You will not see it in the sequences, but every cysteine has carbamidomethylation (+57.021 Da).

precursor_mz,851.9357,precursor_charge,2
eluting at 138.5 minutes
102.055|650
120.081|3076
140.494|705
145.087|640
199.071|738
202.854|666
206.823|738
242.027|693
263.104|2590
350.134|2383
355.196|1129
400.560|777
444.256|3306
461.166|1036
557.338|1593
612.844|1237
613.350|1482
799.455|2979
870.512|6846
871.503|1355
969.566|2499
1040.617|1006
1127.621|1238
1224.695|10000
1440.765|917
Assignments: 444.256: y4, 557.338: y5, 799.455: y7, 870.512: y8, 969.566: y9, 1040.617: y10, 1127.621: y11, 1224.695: y12, 612.844: y12 2+, 1440.765: y14, 263.104: b2, 350.134: b3, 461.166: b4-H2O, 355.196: internal PSAV, 102.055: imm E, 120.081: imm F, 613.350: y12 2+ M+1
Call: FDSEPSAVALELPTRA
Estimated probability: 0.99
Alternatives: nothing close
Mods: none
Precursor error: -0.3 ppm
Intensity explained: 87%
Bonds covered: 10 of 15
Protein match: Protein SON (SON, P18583)
Neutral mass: 1701.857 Da

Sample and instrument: The origin of the sample is Homo sapiens. The sample: method: Q Exactive, LC-MS/MS. These are HCD spectra.